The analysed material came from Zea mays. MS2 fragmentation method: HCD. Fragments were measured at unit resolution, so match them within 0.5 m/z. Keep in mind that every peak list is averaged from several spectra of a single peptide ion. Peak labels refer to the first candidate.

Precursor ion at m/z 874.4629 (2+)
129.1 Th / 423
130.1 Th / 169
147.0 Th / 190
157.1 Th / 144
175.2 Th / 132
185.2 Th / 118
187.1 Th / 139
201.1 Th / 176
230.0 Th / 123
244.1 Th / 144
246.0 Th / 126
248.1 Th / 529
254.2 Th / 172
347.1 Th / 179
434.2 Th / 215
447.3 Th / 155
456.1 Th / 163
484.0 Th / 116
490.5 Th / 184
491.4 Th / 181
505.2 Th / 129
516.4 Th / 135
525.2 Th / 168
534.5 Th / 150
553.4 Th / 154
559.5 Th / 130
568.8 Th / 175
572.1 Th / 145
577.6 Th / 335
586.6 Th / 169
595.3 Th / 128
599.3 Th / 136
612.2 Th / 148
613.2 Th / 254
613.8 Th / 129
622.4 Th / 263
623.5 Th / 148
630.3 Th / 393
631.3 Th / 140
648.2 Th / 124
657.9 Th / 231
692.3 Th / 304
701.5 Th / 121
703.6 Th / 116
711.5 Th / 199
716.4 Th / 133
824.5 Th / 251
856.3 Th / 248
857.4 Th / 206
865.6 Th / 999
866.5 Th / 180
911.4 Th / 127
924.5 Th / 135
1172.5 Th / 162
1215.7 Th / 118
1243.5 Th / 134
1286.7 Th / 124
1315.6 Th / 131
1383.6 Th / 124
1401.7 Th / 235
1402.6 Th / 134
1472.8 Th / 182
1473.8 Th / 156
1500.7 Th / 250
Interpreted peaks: y1 at 147.0, y2 at 248.1, y3 at 347.1, y4 at 434.2, y5 at 505.2, y10 at 924.5, b2 at 254.2, b5 at 553.4, b7 at 711.5, b8 at 824.5, b9 at 911.4, b12 at 1172.5, b13 at 1243.5, b14 2+ at 657.9, b15 at 1401.7, b15 2+ at 701.5, b16 at 1500.7, b15-H2O at 1383.6, b15-H2O 2+ at 692.3, a5 at 525.2, a1 or y1-H2O at 129.1, b6-H2O or b13 2+ at 622.4, precursor-H2O 2+ at 865.6, b15 iso1 at 1402.6
Assignment: RPGLESALSSSSAASVTK
ID confidence: 0.99
Modifications: none
Molecular formula: C72H126N22O28
Order not shown by the fragments: R1-P2, G3-E5, S6-A7